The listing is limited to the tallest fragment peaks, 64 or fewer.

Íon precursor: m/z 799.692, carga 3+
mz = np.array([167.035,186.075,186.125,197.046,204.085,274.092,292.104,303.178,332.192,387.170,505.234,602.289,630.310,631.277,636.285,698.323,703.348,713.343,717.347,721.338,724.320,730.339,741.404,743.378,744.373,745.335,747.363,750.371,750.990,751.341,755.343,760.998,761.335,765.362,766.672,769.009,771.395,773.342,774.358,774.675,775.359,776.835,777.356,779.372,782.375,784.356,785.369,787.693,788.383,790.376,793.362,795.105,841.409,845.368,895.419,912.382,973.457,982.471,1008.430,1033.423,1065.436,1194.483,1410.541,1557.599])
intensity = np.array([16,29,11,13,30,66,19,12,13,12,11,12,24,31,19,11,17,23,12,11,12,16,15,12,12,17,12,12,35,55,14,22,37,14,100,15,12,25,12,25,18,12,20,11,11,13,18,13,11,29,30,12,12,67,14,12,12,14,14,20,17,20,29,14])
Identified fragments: y4 332.192; y11^2 602.289; b5 631.277; b6 +V 730.339; b7 +D 845.368; b8 +Y 1008.430; b9 +G 1065.436; b10 +E 1194.483; b12 +TD 1410.541; b17^2 1033.423
Best candidate: RETEDVDYGETDFHKQDGKAG
Assignment confidence: fairly high, 90%
Monoisotopic mass: 2396.0517 Da | Intensity explained: 18% | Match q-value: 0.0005 | Source protein: Transmembrane protein 40 (TMEM40, Q8WWA1) | Position in protein: 18-38 | Species: Homo sapiens | Order not fixed by the main ion series: R1-D5, T11-D12, F13-D17, G18-G21

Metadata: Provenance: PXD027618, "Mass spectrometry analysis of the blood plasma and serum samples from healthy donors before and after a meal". The sample material stems from Homo sapiens. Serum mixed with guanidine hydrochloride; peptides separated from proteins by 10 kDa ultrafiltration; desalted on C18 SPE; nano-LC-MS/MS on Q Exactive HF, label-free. Conditions of this sample: material: blood serum; clinical group: healthy; extract: endogenous peptides (below 10 kDa ultrafiltrate, C18 desalted). No digest: the peptides were measured without adding a protease. Tandem mass spectra were obtained on Q Exactive HF.